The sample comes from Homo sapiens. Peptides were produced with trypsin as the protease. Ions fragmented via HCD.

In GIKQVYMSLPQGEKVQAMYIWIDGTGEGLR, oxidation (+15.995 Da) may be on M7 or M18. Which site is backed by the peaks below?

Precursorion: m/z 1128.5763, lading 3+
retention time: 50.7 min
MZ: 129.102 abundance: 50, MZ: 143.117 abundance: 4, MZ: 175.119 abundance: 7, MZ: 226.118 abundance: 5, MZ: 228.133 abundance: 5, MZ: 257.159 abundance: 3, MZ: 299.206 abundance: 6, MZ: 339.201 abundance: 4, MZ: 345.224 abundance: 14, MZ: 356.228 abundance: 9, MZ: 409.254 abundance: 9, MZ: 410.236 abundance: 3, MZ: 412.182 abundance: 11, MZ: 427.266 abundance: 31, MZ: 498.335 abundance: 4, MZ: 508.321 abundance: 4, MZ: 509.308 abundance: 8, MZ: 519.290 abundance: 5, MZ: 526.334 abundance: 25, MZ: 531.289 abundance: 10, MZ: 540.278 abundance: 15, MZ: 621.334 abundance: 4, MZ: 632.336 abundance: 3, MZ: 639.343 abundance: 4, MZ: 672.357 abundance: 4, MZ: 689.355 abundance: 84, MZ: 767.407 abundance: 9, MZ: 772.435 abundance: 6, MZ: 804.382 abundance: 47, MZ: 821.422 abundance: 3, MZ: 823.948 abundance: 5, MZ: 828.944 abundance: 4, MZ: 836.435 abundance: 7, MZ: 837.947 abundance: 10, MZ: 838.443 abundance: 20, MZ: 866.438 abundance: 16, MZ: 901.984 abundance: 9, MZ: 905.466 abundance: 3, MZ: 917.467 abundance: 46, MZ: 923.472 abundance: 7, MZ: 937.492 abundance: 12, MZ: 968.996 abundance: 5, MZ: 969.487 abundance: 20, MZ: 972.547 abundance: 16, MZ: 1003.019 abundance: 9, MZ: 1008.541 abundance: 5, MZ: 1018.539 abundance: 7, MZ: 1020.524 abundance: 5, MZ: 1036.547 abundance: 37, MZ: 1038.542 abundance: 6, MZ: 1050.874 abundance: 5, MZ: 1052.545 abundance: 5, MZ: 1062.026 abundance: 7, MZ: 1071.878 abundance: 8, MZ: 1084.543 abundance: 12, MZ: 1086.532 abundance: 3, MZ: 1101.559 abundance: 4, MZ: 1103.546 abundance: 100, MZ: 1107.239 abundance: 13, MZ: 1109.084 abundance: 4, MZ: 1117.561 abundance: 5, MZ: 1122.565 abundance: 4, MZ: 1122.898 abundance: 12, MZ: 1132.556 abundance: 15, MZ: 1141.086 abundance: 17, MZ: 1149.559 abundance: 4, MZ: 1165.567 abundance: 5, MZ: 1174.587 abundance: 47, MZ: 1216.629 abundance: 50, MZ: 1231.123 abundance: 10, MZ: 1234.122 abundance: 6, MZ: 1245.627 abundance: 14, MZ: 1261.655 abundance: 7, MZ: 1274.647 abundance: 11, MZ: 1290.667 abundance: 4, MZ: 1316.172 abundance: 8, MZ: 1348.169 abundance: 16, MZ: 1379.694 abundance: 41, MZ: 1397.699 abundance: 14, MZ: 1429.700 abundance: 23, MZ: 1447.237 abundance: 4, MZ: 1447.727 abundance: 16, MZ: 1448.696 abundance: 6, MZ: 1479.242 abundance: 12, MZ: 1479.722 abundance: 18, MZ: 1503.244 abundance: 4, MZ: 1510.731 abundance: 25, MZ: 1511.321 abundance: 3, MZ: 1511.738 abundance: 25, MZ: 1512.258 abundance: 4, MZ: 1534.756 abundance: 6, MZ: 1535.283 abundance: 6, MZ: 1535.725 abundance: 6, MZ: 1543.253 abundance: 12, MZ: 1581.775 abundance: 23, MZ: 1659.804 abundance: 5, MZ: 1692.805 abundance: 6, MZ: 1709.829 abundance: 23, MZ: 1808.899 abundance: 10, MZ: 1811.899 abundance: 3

Compatible with b9 at 1036.547, y21²⁺ at 1174.587 and y13 at 1510.731: M7. Not compatible: M18. Modification site M7, peptide GIKQVYM(ox)SLPQGEKVQAMYIWIDGTGEGLR.

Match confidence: 0.99
Matched peaks: a2 = 143.12, y1 = 175.12, internal PQ = 226.12, internal QV = 228.13, internal KQ = 257.16, b3 = 299.21, internal LPQ = 339.20, y3 = 345.22, internal KQV = 356.23, b4-H2O = 409.25, b4-NH3 = 410.24, internal PQGE = 412.18, b4 = 427.27, a5 = 498.34, b5-H2O = 508.32, b5-NH3 = 509.31, internal KQVY = 519.29, b5 = 526.33, y5 = 531.29, internal PQGEK = 540.28, y6 = 632.34, internal PQGEKV = 639.34, y7 = 689.36, b7-CH4SO = 772.44, y8 = 804.38, b15-H2O²⁺ = 828.94, b7 = 836.44, b15²⁺ = 837.95, b16²⁺ = 901.98, y9 = 917.47, b8 = 923.47, b17²⁺ = 937.49, y17²⁺ = 969.00, b9-CH4SO = 972.55, b18²⁺ = 1003.02, b9-H2O = 1018.54, b9 = 1036.55, y19²⁺ = 1062.03, y28³⁺ = 1071.88, b19²⁺ = 1084.54, y10-NH3 = 1086.53, y10 = 1103.55, prec-CH4SO³⁺ = 1107.24, y20-NH3²⁺ = 1117.56, prec-H2O³⁺ = 1122.57, prec-NH3³⁺ = 1122.90, b20²⁺ = 1141.09, y21-H2O²⁺ = 1165.57, y21²⁺ = 1174.59, y11 = 1216.63, y22²⁺ = 1231.12, b21²⁺ = 1234.12, b11 = 1261.66, y23²⁺ = 1274.65, b22²⁺ = 1290.67, b23²⁺ = 1348.17, y12 = 1379.69, y25-CH4SO²⁺ = 1397.70, y25²⁺ = 1429.70, y26-CH4SO²⁺ = 1447.24, b13 = 1447.73, y26²⁺ = 1479.24, y13 = 1510.73, b27-NH3²⁺ = 1511.74, y27-NH3²⁺ = 1534.76, y27²⁺ = 1543.25, y14 = 1581.78, y15-NH3 = 1692.81, y15 = 1709.83, y16 = 1808.90